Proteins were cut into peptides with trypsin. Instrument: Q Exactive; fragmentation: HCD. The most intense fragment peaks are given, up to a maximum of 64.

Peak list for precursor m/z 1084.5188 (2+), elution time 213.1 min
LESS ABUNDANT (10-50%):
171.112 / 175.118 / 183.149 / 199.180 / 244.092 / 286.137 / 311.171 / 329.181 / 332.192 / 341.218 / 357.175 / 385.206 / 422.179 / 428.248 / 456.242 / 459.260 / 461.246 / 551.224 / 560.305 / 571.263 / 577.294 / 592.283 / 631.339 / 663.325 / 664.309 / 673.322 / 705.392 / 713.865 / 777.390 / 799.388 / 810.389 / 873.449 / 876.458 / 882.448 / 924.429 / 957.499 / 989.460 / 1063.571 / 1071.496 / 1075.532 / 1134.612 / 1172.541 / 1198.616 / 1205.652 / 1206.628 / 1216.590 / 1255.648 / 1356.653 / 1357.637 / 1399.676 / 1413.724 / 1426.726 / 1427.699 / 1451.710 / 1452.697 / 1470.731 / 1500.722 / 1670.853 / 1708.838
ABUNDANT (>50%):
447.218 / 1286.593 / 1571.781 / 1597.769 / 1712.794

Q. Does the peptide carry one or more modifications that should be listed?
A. Yes - carbamidomethylation on C18.

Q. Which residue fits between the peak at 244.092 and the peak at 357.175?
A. The spacing of 113.083 matches leucine or isoleucine (L/I), whose residue mass is 113.084.

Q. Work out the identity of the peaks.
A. y1+ = 175.118, y3+ = 422.179, y5+ = 592.283, y6+ = 663.325, y7+ = 810.389, y8+ = 924.429, y9+ = 1071.496, y10+ = 1172.541, y11+ = 1286.593, y12+ = 1399.676, y13+ = 1500.722, y14+ = 1597.769, y14++ = 799.388, y15+ = 1712.794, b3+ = 244.092, b4+ = 357.175, b5+ = 456.242, b6+ = 571.263, b9+ = 882.448, a4+ = 329.181, a5+ = 428.248, internal DGL = 286.137, internal DGLV = 385.206

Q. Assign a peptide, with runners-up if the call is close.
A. ADGLVDPTLNTFNFAGIC(+57.02)SR, high, 99%

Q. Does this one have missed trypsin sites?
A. No, none.

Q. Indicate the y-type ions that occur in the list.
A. y1, y3, y5, y6, y7, y8, y9, y10, y11, y12, y13, y14 and y15.

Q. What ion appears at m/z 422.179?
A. m/z 422.179 is identified as y3+, representing the last 3 residues (CSR), charge 1+.

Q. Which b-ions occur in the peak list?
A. b3, b4, b5, b6 and b9.